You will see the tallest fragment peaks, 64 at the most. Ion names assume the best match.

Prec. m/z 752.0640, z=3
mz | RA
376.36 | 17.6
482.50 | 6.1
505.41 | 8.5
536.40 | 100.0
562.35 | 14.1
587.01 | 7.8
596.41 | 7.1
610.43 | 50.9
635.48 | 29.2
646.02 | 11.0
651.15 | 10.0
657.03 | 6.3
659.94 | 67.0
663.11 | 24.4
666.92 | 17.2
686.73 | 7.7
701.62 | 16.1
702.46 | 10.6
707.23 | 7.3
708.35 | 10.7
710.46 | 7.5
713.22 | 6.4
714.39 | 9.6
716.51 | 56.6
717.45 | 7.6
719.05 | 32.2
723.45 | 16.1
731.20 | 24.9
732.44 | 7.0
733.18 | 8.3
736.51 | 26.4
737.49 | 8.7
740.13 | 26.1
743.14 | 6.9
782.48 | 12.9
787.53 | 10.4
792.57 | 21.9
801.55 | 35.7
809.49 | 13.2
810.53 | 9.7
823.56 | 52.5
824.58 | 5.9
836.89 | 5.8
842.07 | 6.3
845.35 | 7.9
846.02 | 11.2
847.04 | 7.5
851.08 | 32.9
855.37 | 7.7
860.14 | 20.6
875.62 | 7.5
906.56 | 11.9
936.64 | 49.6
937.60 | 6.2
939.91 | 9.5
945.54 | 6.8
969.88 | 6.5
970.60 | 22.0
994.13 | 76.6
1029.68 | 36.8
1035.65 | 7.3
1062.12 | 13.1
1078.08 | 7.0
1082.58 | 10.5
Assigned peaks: 376.36 is y(1); 536.40 is y(2); 635.48 is y(3); 736.51 is y(4); 823.56 is y(5); 936.64 is y(6); 1035.65 is y(7); 587.01 is y(8)++; 666.92 is y(9)++; 723.45 is y(10)++; 945.54 is y(14)++; 994.13 is y(15)++; 663.11 is y(15)+++; 1029.68 is y(16)++; 1078.08 is y(17)++; 809.49 is b(8); 1082.58 is b(10); 610.43 is b(11)++; 659.94 is b(12)++; 716.51 is b(13)++; 860.14 is b(16)++; 939.91 is b(17)++; 651.15 is b(12)-H2O++; 801.55 is b(15)-H2O++; 851.08 is b(16)-H2O++; 737.49 is y(4) isotope; 824.58 is y(5) isotope; 937.60 is y(6) isotope
Call: VPAPSIEDIC[+57.0215]HVLSTVC[+57.0215]K[+229.1629] (very high, 99%)
PTMs: carbamidomethylation on C10, carbamidomethylation on C17 and a TMT 6/10/11-plex tag on K18; Elemental formula: C95[13C]4H165N24[15N]O30S2; Theoretical neutral mass: 2253.1700 Da; Bond coverage: 14 of 17; Taxon: Homo sapiens

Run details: Species: Homo sapiens. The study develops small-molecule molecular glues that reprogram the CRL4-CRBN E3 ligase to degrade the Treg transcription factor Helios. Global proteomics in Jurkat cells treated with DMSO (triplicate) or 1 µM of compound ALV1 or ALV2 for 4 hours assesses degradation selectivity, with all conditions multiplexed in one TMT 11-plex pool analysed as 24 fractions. Conditions of this sample: run type: fraction series; strain: Jurkat; material: cells; health: T-cell acute lymphoblastic leukemia cell line; time: 4 hours; tmt channels: vehicle (DMSO) x3, ALV1 1 µM, ALV2 1 µM; fraction: 14. Peptides were produced with trypsin as the protease. Data were collected with CID fragmentation on Orbitrap Fusion Lumos. Low-resolution MS/MS; allow 0.5 m/z on fragment masses.